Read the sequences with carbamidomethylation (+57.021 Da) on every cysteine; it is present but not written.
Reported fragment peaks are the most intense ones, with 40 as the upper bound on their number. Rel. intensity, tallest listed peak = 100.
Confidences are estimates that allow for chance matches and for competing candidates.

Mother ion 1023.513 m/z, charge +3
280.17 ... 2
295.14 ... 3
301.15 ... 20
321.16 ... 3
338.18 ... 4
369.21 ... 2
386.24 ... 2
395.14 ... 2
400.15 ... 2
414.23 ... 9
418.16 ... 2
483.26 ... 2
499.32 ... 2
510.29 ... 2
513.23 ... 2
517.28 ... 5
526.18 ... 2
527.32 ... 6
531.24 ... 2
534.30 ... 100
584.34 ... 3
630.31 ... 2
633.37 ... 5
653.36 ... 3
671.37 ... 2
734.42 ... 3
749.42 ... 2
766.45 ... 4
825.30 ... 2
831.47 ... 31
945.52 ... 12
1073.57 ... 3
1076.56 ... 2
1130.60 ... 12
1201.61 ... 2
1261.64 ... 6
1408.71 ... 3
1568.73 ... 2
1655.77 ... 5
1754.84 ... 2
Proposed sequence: SNVLLGSISGGTDIVSCFMGQNPTVPVYR
Confidence: 0.99
Chemical formula: C133H214N36O43S2
Calculated monoisotopic mass: 3067.5107 Da
Matched intensity: 92%
Protein: Acetoacetyl-CoA synthetase (aacs, A0A8C4HZ94)
Protein positions: 432-460
Taxon: Dicentrarchus labrax
Neutral mass: 3067.517 Da
Matched peaks:
338.18 y2
534.30 y4
633.37 y5
734.42 y6
831.47 y7
945.52 y8
1073.57 y9
1130.60 y10
1261.64 y11
1408.71 y12
1568.73 y13
1655.77 y14
1754.84 y15
301.15 b3
414.23 b4
527.32 b5
584.34 b6
671.37 b7
1201.61 b13
321.16 y2-NH3
517.28 y4-NH3
510.29 b5-NH3
653.36 b7-H2O
766.45 b8-H2O
386.24 a4
499.32 a5
395.14 internal SCF
526.18 internal SCFM

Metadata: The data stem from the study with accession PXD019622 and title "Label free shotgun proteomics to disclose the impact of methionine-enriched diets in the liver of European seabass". Organism of origin: Dicentrarchus labrax. Experimental condition: material: liver; time: 85 days of feeding. Protease for the digest: trypsin. What were the spectra measured on? Q Exactive.